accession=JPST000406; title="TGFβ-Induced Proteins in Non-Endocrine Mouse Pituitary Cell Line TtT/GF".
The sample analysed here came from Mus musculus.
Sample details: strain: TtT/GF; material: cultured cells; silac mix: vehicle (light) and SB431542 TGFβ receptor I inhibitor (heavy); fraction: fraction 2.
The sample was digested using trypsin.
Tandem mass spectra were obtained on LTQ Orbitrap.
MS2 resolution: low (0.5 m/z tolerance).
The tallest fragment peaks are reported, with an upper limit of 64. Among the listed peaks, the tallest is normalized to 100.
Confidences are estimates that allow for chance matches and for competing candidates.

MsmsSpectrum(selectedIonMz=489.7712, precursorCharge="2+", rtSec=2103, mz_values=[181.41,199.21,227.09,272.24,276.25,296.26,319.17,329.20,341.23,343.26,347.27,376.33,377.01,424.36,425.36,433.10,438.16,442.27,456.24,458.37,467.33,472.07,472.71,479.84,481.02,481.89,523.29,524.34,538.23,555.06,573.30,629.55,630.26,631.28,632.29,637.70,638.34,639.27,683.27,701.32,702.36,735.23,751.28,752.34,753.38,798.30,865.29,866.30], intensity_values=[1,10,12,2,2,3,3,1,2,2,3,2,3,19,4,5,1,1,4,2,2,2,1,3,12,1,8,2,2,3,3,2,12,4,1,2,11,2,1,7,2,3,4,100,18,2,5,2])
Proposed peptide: ILNDVQDR(+6.02) [99%]
Modified residues: a heavy SILAC label on R8
Monoisotopic mass: 977.5237 Da
Bonds covered: 5 of 7
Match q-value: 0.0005
Residues the ladder does not order: D7-R8
Assignments:
ion	m/z
y6	752.34
y3	424.36
y6 M+1	753.38
precursor-H2O^2	481.02
b2	227.09
y5	638.34
a2	199.21
y4	523.29
b4	456.24
y3 M+1	425.36
y2	296.26
y6-NH3	735.23
b3	341.23
y5 M+1	639.27
y4 M+1	524.34